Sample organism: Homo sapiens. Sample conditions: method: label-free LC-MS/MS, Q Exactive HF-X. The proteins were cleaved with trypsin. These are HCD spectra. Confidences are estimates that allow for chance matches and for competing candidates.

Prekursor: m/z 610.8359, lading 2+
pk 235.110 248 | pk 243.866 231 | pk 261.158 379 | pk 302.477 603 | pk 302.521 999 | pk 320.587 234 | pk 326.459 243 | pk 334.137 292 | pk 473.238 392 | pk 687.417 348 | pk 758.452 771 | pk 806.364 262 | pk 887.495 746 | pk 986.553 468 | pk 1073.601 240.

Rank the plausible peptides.
FSVEAQTGIIR (prob. 99%)

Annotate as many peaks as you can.
b2+	235.110
y6+	687.417
y7+	758.452
y8+	887.495
y9+	986.553
y10+	1073.601

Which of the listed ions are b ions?
b2.

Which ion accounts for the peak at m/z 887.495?
m/z 887.495 is y8+: the last 8 residues (EAQTGIIR), charge 1+.